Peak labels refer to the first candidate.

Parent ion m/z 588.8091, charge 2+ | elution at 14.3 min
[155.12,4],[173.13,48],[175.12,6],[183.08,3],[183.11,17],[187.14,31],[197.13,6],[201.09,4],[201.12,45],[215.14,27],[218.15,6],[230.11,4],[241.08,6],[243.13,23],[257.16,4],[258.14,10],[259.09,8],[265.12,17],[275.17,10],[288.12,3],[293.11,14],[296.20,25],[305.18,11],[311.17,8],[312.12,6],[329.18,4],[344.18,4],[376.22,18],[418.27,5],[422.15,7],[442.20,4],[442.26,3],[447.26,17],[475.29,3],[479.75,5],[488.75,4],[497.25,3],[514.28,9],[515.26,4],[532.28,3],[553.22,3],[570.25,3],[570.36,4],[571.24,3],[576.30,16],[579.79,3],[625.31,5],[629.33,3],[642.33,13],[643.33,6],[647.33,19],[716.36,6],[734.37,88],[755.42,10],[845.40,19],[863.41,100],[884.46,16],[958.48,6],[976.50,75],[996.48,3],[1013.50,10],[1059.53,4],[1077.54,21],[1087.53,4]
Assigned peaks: none made
Peptide: unidentified
Observed mass: 1175.604 Da

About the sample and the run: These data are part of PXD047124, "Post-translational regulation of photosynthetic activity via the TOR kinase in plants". The specimen is from Nicotiana benthamiana. Sample details: material: leaf; treatment: biotin labelling; time: 30 min; extract: streptavidin enrichment of biotinylated proteins. Peptides were generated by digestion with trypsin. For these measurements the instrument was Q Exactive and fragmentation was done by HCD.